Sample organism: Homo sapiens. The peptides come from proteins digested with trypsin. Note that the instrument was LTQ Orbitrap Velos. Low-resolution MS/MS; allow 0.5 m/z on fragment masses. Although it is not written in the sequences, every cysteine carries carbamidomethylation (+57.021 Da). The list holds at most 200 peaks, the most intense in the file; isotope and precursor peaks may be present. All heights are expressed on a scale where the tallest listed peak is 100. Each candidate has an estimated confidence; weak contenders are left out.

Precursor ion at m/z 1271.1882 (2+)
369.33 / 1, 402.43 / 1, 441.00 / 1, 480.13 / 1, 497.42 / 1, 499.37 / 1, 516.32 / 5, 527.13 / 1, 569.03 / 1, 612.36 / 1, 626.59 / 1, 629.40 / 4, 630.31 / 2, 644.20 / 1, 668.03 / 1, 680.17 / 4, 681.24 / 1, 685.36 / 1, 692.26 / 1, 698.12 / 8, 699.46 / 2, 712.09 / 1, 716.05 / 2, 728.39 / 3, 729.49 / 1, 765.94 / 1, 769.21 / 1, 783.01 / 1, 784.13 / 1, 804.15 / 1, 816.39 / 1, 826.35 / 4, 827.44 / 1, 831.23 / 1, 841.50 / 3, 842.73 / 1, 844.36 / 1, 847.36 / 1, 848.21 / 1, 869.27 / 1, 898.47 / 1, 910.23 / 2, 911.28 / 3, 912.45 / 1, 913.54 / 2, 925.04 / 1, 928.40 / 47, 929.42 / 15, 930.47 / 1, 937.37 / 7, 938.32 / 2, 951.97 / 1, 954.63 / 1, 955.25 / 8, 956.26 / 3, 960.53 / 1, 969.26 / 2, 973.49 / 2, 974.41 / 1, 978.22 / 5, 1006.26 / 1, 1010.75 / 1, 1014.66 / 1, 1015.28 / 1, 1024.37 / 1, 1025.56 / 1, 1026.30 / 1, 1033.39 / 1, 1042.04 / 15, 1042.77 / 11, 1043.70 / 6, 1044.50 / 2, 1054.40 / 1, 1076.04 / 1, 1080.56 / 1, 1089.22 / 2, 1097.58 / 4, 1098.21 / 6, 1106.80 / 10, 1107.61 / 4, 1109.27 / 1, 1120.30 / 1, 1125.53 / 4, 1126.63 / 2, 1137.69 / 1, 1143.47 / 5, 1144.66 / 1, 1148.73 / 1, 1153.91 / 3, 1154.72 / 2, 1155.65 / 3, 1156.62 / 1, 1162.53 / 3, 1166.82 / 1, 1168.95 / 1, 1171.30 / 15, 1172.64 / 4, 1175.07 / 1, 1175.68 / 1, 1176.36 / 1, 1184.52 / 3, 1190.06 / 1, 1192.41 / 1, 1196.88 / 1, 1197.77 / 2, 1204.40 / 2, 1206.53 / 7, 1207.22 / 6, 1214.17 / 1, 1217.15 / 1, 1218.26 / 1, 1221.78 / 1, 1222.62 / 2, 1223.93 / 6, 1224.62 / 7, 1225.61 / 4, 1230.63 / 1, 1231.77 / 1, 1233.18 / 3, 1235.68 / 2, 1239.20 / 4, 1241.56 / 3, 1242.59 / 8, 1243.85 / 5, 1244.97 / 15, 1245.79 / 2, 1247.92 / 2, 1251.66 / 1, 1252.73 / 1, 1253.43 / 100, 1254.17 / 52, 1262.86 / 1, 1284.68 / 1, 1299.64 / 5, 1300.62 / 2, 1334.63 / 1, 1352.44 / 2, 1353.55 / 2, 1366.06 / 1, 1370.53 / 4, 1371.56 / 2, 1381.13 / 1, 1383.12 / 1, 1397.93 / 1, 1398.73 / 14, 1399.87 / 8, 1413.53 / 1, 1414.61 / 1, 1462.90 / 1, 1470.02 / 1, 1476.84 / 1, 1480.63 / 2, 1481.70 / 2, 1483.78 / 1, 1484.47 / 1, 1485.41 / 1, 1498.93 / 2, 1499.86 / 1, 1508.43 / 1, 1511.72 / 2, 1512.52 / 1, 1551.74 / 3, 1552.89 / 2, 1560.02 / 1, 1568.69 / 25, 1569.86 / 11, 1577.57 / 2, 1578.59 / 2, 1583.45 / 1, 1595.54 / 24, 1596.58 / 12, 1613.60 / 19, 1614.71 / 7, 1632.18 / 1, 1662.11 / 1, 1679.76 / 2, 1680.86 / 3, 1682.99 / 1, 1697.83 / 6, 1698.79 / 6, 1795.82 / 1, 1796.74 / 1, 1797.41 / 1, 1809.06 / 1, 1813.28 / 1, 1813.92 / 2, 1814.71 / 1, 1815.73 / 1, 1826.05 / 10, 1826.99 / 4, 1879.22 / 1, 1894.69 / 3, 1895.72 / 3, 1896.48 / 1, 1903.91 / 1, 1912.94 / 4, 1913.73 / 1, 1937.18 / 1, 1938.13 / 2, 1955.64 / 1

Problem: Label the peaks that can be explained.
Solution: 516.32 -> y4, 629.40 -> y5 +I, 728.39 -> y6 +V, 841.50 -> y7 +L, 928.40 -> y8 +S, 1299.64 -> y11 +KQD, 1398.73 -> y12 +V, 1568.69 -> y14 +GI, 1697.83 -> y15 +E, 1826.05 -> y16 +K, 1042.04 -> y18 2+ +KE, 1106.80 -> y19 2+ +E, 1206.53 -> y21 2+ +AE, 716.05 -> b6, 1143.47 -> b10, 1242.59 -> b11 +V, 1370.53 -> b12 +K, 1613.60 -> b14 +QD, 1813.92 -> b16 +SL, 1912.94 -> b17 +V, 1551.74 -> y14-NH3, 1680.86 -> y15-NH3, 698.12 -> b6-H2O, 826.35 -> b7-H2O, 955.25 -> b8-H2O, 1125.53 -> b10-H2O, 1224.62 -> b11-H2O, 1352.44 -> b12-H2O, 1480.63 -> b13-H2O, 1595.54 -> b14-H2O, 1171.30 -> y20 2+ or y10, 630.31 -> y5 isotope, 729.49 -> y6 isotope, 827.44 -> b7-H2O isotope, 929.42 -> y8 isotope, 1126.63 -> b10-H2O isotope, 1144.66 -> b10 isotope, 1225.61 -> b11-H2O isotope, 1300.62 -> y11 isotope, 1371.56 -> b12 isotope, 1399.87 -> y12 isotope, 1481.70 -> b13-H2O isotope, 1552.89 -> y14-NH3 isotope, 1569.86 -> y14 isotope, 1596.58 -> b14-H2O isotope, 1614.71 -> b14 isotope, 1698.79 -> y15 isotope, 1826.99 -> y16 isotope

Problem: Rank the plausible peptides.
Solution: EAEEKEKEGIVKQDSLVINLNR (99%)

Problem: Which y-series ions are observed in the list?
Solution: y4, y5, y6, y7, y8, y11, y12, y14, y15, y16, y18, y19 and y21.